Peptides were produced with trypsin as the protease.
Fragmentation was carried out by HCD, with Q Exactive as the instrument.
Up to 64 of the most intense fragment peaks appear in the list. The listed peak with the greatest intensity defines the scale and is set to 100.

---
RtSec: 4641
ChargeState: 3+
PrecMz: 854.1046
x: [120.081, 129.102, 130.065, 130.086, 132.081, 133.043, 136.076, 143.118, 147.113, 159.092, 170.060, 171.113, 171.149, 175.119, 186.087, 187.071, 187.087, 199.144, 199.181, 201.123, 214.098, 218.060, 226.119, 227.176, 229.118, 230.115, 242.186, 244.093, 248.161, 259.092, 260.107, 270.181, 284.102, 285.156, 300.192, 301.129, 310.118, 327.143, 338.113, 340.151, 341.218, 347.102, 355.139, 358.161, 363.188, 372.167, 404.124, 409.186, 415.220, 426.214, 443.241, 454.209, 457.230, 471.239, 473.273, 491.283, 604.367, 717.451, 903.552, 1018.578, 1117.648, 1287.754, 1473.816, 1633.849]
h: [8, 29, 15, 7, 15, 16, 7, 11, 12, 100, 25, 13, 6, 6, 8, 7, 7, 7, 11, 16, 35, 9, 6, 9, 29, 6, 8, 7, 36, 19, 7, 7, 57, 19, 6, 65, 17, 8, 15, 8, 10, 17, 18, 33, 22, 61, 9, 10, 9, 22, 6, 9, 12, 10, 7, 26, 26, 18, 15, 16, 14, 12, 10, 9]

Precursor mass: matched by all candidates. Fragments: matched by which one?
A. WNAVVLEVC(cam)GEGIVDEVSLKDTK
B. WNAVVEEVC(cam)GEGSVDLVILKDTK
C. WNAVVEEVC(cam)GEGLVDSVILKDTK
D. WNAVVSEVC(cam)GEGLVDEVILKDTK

It is C, WNAVVEEVC(cam)GEGLVDSVILKDTK. b and y ions matched in the spectrum: 8 for A, 12 for B, 15 for C and 9 for D.

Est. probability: 99%
Peak labels: 159.092 -> imm W | 301.129 -> b2 | 372.167 -> b3 | 284.102 -> b2-NH3 | 248.161 -> y2 | 358.161 -> int(VEE) | 129.102 -> y1-H2O | 229.118 -> int(VE) | 491.283 -> y4 | 604.367 -> y5 | 363.188 -> y3 | 259.092 -> int(EE) | 285.156 -> int(NAV) | 717.451 -> y6 | 355.139 -> b3-NH3 | 347.102 -> int(C(cam)GE) | 201.123 -> int(VE-CO) | 1018.578 -> y9 | 133.043 -> imm C(cam) | 903.552 -> y8 | 1117.648 -> y10 | 171.113 -> int(AV) | 147.113 -> y1 | 1287.754 -> y12 | 457.230 -> int(VVEE) | 199.181 -> int(IL-CO) | 143.118 -> int(AV-CO) | 471.239 -> b4 | 1473.816 -> y14 | 415.220 -> int(LVDS) | 404.124 -> int(C(cam)GEG) | 454.209 -> b4-NH3 | 1633.849 -> y15 | 218.060 -> int(C(cam)G) | 227.176 -> int(IL) | 186.087 -> int(NA) | 242.186 -> int(LK) | 340.151 -> int(VEE-H2O) | 199.144 -> int(VV) | 260.107 -> int(VC(cam)) | 244.093 -> int(GEG) | 270.181 -> int(AVV) | 187.071 -> int(GE) | 130.086 -> y1-NH3 | 473.273 -> y4-H2O | 443.241 -> a4 | 171.149 -> int(VV-CO) | 300.192 -> int(SVI)